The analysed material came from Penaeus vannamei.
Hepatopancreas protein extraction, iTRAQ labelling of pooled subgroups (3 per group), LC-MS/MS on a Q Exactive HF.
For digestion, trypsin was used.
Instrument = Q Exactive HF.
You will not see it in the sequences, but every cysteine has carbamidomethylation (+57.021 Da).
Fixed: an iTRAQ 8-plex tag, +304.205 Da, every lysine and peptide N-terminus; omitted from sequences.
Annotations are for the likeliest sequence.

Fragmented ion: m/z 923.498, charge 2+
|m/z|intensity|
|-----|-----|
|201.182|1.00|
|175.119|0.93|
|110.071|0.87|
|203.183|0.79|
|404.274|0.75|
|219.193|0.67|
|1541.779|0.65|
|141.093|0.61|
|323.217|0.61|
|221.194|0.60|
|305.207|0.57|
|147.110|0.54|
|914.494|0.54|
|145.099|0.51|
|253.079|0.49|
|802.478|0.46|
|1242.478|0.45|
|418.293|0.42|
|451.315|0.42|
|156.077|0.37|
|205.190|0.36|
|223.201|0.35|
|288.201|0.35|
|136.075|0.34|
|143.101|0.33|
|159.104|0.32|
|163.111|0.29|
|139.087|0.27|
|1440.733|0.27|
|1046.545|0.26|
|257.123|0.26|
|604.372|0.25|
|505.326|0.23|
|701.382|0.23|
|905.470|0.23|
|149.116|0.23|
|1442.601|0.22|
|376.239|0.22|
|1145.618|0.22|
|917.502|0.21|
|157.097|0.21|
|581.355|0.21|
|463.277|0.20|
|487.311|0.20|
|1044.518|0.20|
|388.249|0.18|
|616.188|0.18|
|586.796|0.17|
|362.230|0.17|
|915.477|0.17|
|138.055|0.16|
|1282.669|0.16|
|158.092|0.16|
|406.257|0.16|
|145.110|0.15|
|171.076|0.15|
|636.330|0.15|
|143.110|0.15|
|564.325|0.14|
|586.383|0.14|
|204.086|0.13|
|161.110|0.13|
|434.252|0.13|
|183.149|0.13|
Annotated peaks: {"y1": 175.119, "y2": 288.201, "y7": 802.478, "y8": 917.502, "y9": 1046.545, "y10": 1145.618, "y11": 1282.669, "y13": 1440.733, "b1": 406.257, "b2": 463.277, "b3": 564.325, "b4": 701.382, "b7": 1044.518, "b8²⁺": 586.796, "b9²⁺": 636.330, "y1-NH3": 158.092, "b12-NH3": 1541.779, "precursor-H2O²⁺": 914.494, "imm. H": 110.071}
Best candidate: TGTHVEDQVLSSLR - 99%
Modified residues: only the fixed ones; Elemental formula: C71[13C]7H132N23[15N]O27; Source protein: Dual oxidase 2 (C7M84_007990, A0A423TAX5); Location: 461-474; Residues whose order the peaks leave open: L10-S12